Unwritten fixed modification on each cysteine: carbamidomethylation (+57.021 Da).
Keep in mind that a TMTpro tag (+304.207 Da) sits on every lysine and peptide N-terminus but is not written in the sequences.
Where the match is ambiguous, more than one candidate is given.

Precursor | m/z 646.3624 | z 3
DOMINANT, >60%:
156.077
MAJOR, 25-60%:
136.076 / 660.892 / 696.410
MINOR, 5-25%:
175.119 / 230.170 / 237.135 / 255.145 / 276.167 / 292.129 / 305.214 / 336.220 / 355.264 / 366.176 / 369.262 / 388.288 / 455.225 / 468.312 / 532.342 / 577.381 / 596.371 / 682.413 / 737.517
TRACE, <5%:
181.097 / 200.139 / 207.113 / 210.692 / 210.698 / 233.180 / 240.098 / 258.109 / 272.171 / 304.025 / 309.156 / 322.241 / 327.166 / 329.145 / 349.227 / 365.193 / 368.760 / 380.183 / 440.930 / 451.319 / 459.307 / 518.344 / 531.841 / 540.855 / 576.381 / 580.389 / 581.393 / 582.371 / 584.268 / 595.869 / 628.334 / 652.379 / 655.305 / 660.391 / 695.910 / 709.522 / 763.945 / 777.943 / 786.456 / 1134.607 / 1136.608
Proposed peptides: {"KPTQQEAYQVH": "99%"}
Modified residues: only the fixed ones | Chemical formula: C74[13C]14H139N19[15N]4O25 | Error: -0.5 ppm | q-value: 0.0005 | Neutral mass: 1936.065 Da | Order not shown by the fragments: P2-T3
Peak identities: 136.076 Imm-Y | 156.077 y1 | 237.135 y2-H2O | 240.098 int. QE-H2O | 255.145 y2 | 258.109 int. QE | 292.129 int. YQ | 305.214 intact tag | 309.156 y5++ | 327.166 int. PTQ | 329.145 int. QEA | 365.193 y3-H2O | 366.176 y3-NH3 | 369.262 b1++ | 455.225 int. PTQQ | 459.307 b3-H2O++ | 468.312 b3++ | 532.342 b4++ | 584.268 int. PTQQE | 596.371 b5++ | 652.379 b6-NH3++ | 655.305 int. PTQQEA | 660.892 b6++ | 696.410 b7++ | 709.522 a1 | 737.517 b1 | 777.943 b8++

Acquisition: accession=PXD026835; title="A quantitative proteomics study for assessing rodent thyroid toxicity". This sample is of Rattus norvegicus origin. Experimental condition: strain: Wistar (RjHan:WI), male; material: liver; fraction: 2. Proteins were cut into peptides with trypsin. Spectra were acquired by HCD fragmentation; the instrument was Q Exactive HF.